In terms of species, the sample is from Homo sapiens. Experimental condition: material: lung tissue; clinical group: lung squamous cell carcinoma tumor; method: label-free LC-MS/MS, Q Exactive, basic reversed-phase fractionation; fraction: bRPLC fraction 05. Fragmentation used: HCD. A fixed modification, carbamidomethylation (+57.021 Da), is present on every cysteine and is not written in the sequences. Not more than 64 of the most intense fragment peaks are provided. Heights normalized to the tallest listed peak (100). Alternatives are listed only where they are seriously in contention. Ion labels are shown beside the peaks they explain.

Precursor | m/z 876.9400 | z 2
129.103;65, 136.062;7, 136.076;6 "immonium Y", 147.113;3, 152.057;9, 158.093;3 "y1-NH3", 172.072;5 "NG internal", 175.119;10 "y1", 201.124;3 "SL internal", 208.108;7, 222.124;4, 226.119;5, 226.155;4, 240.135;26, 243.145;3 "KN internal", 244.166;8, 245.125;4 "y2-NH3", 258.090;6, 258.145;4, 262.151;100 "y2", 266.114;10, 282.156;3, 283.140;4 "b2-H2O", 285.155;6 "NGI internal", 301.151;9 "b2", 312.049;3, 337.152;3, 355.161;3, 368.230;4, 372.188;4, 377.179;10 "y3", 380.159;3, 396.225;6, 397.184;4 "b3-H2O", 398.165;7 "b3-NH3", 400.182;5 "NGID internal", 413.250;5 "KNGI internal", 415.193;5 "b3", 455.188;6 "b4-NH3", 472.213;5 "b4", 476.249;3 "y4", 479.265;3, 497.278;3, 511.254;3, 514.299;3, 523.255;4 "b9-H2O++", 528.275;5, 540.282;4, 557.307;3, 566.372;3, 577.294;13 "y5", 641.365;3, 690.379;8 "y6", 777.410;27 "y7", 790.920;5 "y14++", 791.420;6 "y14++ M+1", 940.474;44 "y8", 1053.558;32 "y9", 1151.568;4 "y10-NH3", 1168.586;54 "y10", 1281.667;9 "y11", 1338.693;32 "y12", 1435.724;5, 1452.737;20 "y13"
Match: (+43.01)-EKNGIDIYSLTVDSR 0.99
Mass error: -2.0 ppm
Intensity explained: 67%
Bond coverage: 14 of 14
From protein: Inter-alpha-trypsin inhibitor heavy chain H4 (ITIH4, Q14624)
Residues: 29-43
Observed mass: 1751.865 Da